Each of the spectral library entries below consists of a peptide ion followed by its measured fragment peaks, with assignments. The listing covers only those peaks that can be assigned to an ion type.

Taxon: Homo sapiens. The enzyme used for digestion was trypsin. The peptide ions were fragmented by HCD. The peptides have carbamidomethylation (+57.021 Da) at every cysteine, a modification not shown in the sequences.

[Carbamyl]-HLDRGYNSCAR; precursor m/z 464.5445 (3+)
> 606.28 : 100 [y10(2+)]
> 450.21 : 88 [b7(2+)]
> 110.07 : 80 [H immonium]
> 549.74 : 33 [y9(2+)]
> 458.87 : 26 [precursor-NH3(3+)]
> 493.22 : 25 [y4]
> 492.23 : 24 [y8(2+)]
> 153.08 : 21 [a1]
> 136.08 : 21 [Y immonium]
> 175.12 : 15 [y1]
> 406.19 : 14 [y3]
> 181.07 : 11 [b1]
> 246.15 : 8 [y2]
> 827.35 : 8 [y7]
> 590.23 : 8 [y5-NH3]
> 441.69 : 7 [b7-NH3(2+)]
> 768.34 : 6 [b6-NH3]
> 605.28 : 6 [b5-NH3]
> 597.77 : 6 [y10-NH3(2+)]
> 158.09 : 5 [y1-NH3]
> 112.09 : 5 [R-NH3 immonium]
> 303.14 : 5 [b5-NH3(2+)]
> 483.71 : 4 [y8-NH3(2+)]
> 133.04 : 4 [C(cam) immonium]
> 274.63 : 3 [b4-NH3(2+)]
> 882.38 : 3 [b7-NH3]
> 541.23 : 2 [y9-NH3(2+)]
> 389.16 : 2 [y3-NH3]
Assignment confidence: 0.99

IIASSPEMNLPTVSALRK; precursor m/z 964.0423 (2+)
> 871.54 : 100 [y8]
> 1455.80 : 70 [y13]
> 199.18 : 57 [a2]
> 227.18 : 57 [b2]
> 574.37 : 26 [y5]
> 298.21 : 25 [b3]
> 1098.66 : 19 [y10]
> 984.62 : 19 [y9]
> 1700.90 : 15 [y16]
> 454.27 : 15 [b5-H2O]
> 1229.70 : 14 [y11]
> 1629.87 : 14 [y15]
> 1542.83 : 12 [y14]
> 585.27 : 11 [internal PEMNL]
> 227.10 : 10 [internal PE]
> 472.19 : 9 [internal PEMN]
> 1056.54 : 9 [b10]
> 728.40 : 9 [y13(2+)]
> 487.34 : 8 [y4]
> 850.96 : 7 [y16(2+)]
> 1359.75 : 7 [y12 M+1]
> 1358.74 : 7 [y12]
> 358.14 : 6 [internal PEM]
> 367.23 : 6 [b4-H2O]
> 303.21 : 6 [y2]
> 385.24 : 6 [b4]
> 815.43 : 6 [y15(2+)]
> 1438.79 : 5 [y13-NH3]
> 359.19 : 5 [internal IASS]
> 854.52 : 3 [y8-NH3]
> 673.43 : 3 [y6]
> 314.14 : 3 [internal SPE]
> 853.53 : 3 [y8-H2O]
> 416.30 : 2 [y3]
> 955.03 : 2 [precursor-H2O(2+)]
> 159.08 : 2 [internal AS]
> 774.49 : 2 [y7]
Assignment confidence: 0.99

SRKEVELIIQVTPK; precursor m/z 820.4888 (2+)
> 244.16 : 100 [y2]
> 1378.81 : 42 [b12-H2O]
> 226.15 : 36 [y2-H2O]
> 129.10 : 34 [y1-H2O]
> 1396.82 : 33 [b12]
> 345.21 : 32 [y3]
> 1196.69 : 30 [b10]
> 1068.64 : 29 [b9]
> 811.48 : 27 [precursor-H2O(2+)]
> 955.56 : 27 [b8]
> 147.11 : 22 [y1]
> 1295.77 : 21 [b11]
> 729.39 : 20 [b6]
> 478.28 : 20 [b8(2+)]
> 842.47 : 18 [b7]
> 648.38 : 17 [b11(2+)]
> 1267.78 : 17 [a11]
> 242.15 : 13 [internal IQ]
> 1368.82 : 13 [a12]
> 598.85 : 12 [b10(2+)]
> 572.34 : 11 [y5]
> 227.11 : 11 [b2-NH3]
> 698.91 : 10 [b12(2+)]
> 1040.64 : 10 [y9]
> 421.74 : 9 [b7(2+)]
> 426.27 : 9 [y4-H2O]
> 372.23 : 9 [b3]
> 130.09 : 9 [y1-NH3]
> 501.28 : 9 [b4]
> 689.91 : 9 [b12-H2O(2+)]
> 244.14 : 9 [b2]
> 600.35 : 8 [b5]
> 685.42 : 7 [y6]
> 534.82 : 5 [b9(2+)]
> 625.88 : 4 [y11-H2O(2+)]
> 444.28 : 4 [y4]
> 927.56 : 4 [a8]
> 1139.71 : 3 [y10]
> 201.12 : 3 [internal VT]
> 355.24 : 3 [internal IIQ]
Assignment confidence: 0.99

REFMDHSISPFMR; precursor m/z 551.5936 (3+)
> 679.28 : 100 [b5]
> 637.31 : 77 [y5]
> 837.43 : 52 [y7]
> 110.07 : 51 [H immonium]
> 408.67 : 47 [b6(2+)]
> 750.39 : 44 [y6]
> 452.19 : 44 [b7(2+)]
> 443.19 : 42 [b7-H2O(2+)]
> 545.59 : 33 [precursor-H2O(3+)]
> 175.12 : 13 [y1]
> 543.24 : 12 [b9-H2O(2+)]
> 564.26 : 9 [b4]
> 499.73 : 8 [b8-H2O(2+)]
> 399.67 : 8 [b6-H2O(2+)]
> 533.25 : 7 [y4-NH3]
> 816.34 : 7 [b6]
> 662.26 : 7 [b5-NH3]
> 478.74 : 6 [y8-H2O(2+)]
> 173.13 : 6 [internal SI-CO]
> 225.10 : 6 [internal HS]
> 433.22 : 5 [b3]
> 487.75 : 5 [y8(2+)]
> 275.64 : 4 [y4(2+)]
> 819.42 : 4 [y7-H2O]
> 536.26 : 4 [a4]
> 289.13 : 4 [y2-NH3]
> 245.13 : 3 [internal PF]
> 885.36 : 3 [b7-H2O]
> 508.73 : 3 [b8(2+)]
> 903.37 : 3 [b7]
> 619.30 : 3 [y5-H2O]
> 332.16 : 3 [internal SPF]
> 201.12 : 3 [internal SI]
> 217.13 : 3 [internal PF-CO]
> 158.09 : 3 [y1-NH3]
> 306.16 : 2 [y2]
> 157.11 : 2 [y1-H2O]
> 286.15 : 2 [b2]
> 453.23 : 2 [y3]
> 253.09 : 2 [internal DH]
> 120.08 : 2 [F immonium]
> 798.34 : 2 [b6-H2O]
> 600.78 : 2 [b10(2+)]
> 207.09 : 2 [internal HS-H2O]
Assignment confidence: 0.99

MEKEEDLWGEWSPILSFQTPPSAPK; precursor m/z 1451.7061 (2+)
> 596.34 : 100 [y6]
> 1382.77 : 29 [y13]
> 1841.95 : 19 [y17]
> 1469.80 : 19 [y14]
> 1059.55 : 17 [y10]
> 697.39 : 17 [y7]
> 762.30 : 15 [b6]
> 1061.46 : 15 [b8]
> 1655.88 : 13 [y15]
> 1247.53 : 13 [b10]
> 353.18 : 13 [internal PPSA]
> 875.38 : 12 [b7]
> 1520.64 : 12 [b12]
> 244.17 : 12 [y2]
> 1172.63 : 10 [y11]
> 499.29 : 10 [y5]
> 2028.04 : 9 [y18]
> 1433.61 : 9 [b11]
> 972.52 : 8 [y9]
> 518.23 : 8 [b4]
> 129.10 : 8 [y1-H2O]
> 578.33 : 8 [y6-H2O]
> 647.27 : 7 [b5]
> 2307.07 : 6 [b19]
> 825.45 : 6 [y8]
> 1033.47 : 5 [a8]
> 1118.48 : 5 [b9]
> 315.20 : 5 [y3]
> 1043.45 : 5 [b8-H2O]
> 1442.70 : 5 [precursor-H2O(2+)]
> 1784.92 : 4 [y16]
> 2141.11 : 4 [y19]
> 502.21 : 3 [internal KEED]
> 282.14 : 3 [internal PPS]
> 857.37 : 3 [b7-H2O]
> 1502.63 : 3 [b12-H2O]
> 1730.78 : 3 [b14]
> 808.42 : 3 [y8-NH3]
> 226.16 : 3 [y2-H2O]
> 1321.66 : 3 [y23(2+)]
> 500.22 : 3 [b4-H2O]
> 389.19 : 3 [b3]
> 847.39 : 3 [a7]
> 744.28 : 2 [b6-H2O]
> 402.24 : 2 [y4]
> 1229.52 : 2 [b10-H2O]
> 2206.02 : 2 [b18]
> 1415.60 : 2 [b11-H2O]
> 2289.07 : 2 [b19-H2O]
> 387.19 : 2 [internal EKE]
> 147.11 : 2 [y1]
> 1405.61 : 2 [a11]
Assignment confidence: 0.99